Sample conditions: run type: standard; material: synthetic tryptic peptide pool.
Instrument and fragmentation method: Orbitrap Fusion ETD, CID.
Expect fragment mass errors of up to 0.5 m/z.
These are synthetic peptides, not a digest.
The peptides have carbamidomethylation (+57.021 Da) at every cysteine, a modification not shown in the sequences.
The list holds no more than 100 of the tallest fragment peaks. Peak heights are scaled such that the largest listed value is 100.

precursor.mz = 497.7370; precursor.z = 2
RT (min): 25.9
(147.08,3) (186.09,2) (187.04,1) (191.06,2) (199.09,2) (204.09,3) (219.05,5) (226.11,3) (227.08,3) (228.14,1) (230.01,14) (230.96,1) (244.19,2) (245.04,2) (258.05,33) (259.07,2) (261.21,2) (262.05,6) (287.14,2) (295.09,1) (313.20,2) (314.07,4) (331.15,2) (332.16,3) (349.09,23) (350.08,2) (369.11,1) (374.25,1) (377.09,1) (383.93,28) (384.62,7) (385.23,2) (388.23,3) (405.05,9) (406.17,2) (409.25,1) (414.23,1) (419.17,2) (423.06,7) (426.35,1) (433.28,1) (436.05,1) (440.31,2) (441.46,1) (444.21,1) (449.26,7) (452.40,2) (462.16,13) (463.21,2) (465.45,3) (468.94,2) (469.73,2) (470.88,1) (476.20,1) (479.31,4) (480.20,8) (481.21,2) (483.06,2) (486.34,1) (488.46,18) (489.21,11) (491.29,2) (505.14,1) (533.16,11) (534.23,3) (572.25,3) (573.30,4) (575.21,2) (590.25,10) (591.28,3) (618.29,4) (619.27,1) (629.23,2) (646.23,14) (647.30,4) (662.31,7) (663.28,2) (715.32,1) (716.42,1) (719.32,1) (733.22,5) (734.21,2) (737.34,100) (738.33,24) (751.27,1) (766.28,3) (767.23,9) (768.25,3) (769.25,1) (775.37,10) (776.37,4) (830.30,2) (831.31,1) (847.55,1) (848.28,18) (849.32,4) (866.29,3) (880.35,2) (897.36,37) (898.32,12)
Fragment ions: y1 at 147.08, y2 at 262.05, y3 at 349.09, y4 at 462.16, y5 at 590.25, y6 at 737.34, y7 at 897.36, y7(2+) at 449.26, b2 at 258.05, b3 at 405.05, b4 at 533.16, b5 at 646.23, b6 at 733.22, b7 at 848.28, y3-17 at 332.16, y5-18 at 572.25, y5-17 at 573.30, y7-17 at 880.35, b7-18 at 830.30, a2 at 230.01, parent-18(2+) at 488.46, y3+i at 350.08, b3+i at 406.17, y4+i at 463.21, b4+i at 534.23, y5+i at 591.28, b5+i at 647.30, b6+i at 734.21, y6+i at 738.33, b7+i at 849.32, y7+i at 898.32
Interpretation: PCFQISDK
Estimated confidence: 0.99
Alternative assignments: nothing close
Mods: only the fixed ones
Formula: C43H67N11O14S
Backbone bonds with an ion: 7 of 7
Measured neutral mass: 993.459 Da